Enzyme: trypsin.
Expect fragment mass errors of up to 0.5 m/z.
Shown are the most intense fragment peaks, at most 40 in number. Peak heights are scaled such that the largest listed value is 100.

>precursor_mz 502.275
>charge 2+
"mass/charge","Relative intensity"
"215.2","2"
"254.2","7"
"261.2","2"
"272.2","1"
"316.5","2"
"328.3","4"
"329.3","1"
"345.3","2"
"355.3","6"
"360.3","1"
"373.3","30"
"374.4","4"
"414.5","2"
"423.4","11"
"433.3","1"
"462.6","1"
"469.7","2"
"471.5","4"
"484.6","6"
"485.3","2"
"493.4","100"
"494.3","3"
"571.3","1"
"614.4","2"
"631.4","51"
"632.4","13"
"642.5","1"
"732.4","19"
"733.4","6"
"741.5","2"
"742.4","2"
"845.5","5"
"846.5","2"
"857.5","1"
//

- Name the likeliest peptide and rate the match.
  GTLTPTTANK
Assignment confidence: 99%

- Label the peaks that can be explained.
  precursor-H2O++ (493.4); y6 (631.4); b4 (373.3); y7 (732.4); y6 isotope (632.4); y8++ (423.4); b3-H2O (254.2); b4-H2O (355.3); y7 isotope (733.4); y8 (845.5); b4 isotope (374.4); a4 (345.3); y8 isotope (846.5); y2 (261.2); y4 (433.3); b9 (857.5); b6 (571.3)

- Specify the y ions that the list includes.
  y2, y4, y6, y7 and y8.

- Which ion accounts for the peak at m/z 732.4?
  That's y7 at m/z 732.4, in other words the last 7 residues (TPTTANK), charge 1+.